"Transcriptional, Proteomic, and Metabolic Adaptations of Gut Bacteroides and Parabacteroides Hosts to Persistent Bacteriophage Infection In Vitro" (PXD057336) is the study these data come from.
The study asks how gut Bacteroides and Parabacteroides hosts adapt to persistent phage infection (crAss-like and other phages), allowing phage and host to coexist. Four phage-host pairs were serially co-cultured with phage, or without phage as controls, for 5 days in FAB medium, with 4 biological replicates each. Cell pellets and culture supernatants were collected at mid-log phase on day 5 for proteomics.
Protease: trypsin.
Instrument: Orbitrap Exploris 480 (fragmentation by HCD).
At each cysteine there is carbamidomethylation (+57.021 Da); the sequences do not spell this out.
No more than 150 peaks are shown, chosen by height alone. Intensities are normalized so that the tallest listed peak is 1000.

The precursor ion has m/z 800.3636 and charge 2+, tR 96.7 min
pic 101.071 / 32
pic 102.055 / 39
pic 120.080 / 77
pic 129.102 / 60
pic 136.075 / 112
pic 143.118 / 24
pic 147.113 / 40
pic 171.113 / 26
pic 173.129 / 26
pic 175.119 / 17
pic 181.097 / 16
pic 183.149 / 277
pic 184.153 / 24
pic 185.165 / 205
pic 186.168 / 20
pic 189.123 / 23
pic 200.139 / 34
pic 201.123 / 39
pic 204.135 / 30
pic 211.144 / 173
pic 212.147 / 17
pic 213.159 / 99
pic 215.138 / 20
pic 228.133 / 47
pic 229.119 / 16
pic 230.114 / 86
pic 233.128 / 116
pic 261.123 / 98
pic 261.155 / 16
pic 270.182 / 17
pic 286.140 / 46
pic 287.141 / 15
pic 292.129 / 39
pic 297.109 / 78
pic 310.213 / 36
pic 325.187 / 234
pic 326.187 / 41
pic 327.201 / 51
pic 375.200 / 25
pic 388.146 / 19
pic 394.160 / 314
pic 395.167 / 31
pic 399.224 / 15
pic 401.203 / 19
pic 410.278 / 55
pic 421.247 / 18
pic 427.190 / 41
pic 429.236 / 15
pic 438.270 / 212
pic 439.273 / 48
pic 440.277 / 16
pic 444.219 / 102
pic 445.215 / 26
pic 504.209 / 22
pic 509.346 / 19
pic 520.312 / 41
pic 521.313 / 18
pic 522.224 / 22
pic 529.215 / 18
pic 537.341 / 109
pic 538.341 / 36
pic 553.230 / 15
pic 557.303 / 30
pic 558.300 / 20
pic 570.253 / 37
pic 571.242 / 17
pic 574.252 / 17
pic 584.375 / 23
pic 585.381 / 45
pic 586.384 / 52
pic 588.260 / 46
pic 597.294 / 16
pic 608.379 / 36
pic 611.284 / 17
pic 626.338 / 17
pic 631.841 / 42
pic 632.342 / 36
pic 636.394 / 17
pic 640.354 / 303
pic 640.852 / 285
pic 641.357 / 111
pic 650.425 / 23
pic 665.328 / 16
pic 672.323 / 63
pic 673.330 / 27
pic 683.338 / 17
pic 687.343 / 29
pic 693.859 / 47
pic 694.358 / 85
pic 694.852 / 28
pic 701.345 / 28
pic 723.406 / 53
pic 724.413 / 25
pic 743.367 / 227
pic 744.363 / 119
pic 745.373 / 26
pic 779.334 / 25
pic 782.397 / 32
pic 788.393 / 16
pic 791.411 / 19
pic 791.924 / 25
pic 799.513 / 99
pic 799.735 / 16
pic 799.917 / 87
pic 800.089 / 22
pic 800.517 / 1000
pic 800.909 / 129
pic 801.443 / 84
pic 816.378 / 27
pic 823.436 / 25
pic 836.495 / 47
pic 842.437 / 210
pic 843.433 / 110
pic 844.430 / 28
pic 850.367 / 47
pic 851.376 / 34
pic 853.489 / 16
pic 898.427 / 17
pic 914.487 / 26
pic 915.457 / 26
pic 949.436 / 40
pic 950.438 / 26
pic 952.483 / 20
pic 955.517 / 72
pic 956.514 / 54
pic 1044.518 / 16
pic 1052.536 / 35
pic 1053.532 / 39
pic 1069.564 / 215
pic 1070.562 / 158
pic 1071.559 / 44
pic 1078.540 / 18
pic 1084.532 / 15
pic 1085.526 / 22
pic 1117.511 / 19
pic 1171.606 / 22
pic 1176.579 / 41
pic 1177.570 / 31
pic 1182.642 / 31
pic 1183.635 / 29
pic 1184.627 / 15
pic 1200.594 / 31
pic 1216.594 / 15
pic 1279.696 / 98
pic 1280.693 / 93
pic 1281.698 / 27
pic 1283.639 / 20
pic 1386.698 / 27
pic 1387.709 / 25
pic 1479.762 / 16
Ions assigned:
101.071,immonium Q
136.075,immonium Y
297.109,y(2)
388.146,b(4)
394.160,y(3)
395.167,y(3) isotope
504.209,y(4)-H2O
522.224,y(4)
570.253,b(6)-H2O
571.242,b(6)-NH3
588.260,b(6)
683.338,b(7)-H2O
701.345,b(7)
816.378,b(8)
898.427,b(9)-NH3
915.457,b(9)
Call: SDANSLIDVYQPYD, 90%
Modifications: none
Theoretical neutral mass: 1598.7100 Da
Backbone bonds with an ion: 8 of 13
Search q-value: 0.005
Termini: one end was not made by the enzyme
Residues whose order the peaks leave open: S1-N4, S5-L6, Y13-D14